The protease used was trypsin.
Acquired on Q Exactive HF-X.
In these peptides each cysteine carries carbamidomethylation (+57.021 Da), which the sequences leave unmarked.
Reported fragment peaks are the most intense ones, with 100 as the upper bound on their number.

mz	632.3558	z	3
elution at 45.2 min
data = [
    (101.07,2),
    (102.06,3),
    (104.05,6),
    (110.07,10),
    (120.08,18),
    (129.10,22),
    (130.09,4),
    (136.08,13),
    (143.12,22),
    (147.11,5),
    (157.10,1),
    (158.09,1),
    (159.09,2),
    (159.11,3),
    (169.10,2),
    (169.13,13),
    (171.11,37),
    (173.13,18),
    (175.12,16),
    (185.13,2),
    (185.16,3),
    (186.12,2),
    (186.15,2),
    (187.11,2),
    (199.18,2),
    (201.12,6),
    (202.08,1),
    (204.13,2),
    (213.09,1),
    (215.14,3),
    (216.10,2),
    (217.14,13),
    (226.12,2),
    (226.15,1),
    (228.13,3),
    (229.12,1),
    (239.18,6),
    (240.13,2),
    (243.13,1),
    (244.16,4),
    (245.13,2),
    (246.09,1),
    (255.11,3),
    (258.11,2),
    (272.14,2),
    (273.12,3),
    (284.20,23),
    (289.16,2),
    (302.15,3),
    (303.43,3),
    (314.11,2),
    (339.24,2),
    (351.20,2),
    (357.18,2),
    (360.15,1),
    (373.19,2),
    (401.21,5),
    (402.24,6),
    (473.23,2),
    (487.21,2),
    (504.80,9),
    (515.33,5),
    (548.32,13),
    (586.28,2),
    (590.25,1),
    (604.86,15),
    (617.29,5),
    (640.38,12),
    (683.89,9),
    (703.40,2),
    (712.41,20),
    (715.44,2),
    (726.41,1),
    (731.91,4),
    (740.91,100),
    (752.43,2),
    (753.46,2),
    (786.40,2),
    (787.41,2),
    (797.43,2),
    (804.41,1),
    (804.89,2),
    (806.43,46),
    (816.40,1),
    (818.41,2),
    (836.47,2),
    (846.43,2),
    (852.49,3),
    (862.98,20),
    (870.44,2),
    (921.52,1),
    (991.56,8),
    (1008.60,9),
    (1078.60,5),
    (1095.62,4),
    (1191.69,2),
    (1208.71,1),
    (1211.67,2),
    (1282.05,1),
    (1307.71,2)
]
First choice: AVLMGGSALSPAAVIRPER
How sure: very high, 99%
Alternatives: none
Molecular formula: C82H143N25O24S
Calculated monoisotopic mass: 1894.0459 Da
Error: -0.1 ppm
Neutral mass: 1894.046 Da
Fragment annotation: {"102.06": "immonium E", "104.05": "immonium M", "143.12": "a2", "158.09": "y1-17", "169.10": "internal-PA", "171.11": "b2", "173.13": "internal-LS-28", "175.12": "y1", "185.13": "internal-AL", "201.12": "internal-LS", "202.08": "internal-GGS", "216.10": "internal-GSA", "217.14": "internal-LM-28", "240.13": "internal-PAA", "245.13": "internal-LM", "246.09": "internal-MGG", "273.12": "internal-GGSA", "284.20": "b3", "302.15": "internal-LMG", "401.21": "y3", "504.80": "y9^2", "548.32": "y10^2", "604.86": "y11^2", "640.38": "y12^2", "683.89": "y13^2", "703.40": "y14-18^2", "712.41": "y14^2", "731.91": "y15-18^2", "740.91": "y15^2", "752.43": "y6-17", "797.43": "y16-18^2", "806.43": "y16^2", "862.98": "y17^2", "991.56": "y9-17", "1008.60": "y9", "1078.60": "y10-17", "1095.62": "y10", "1191.69": "y11-17", "1208.71": "y11"}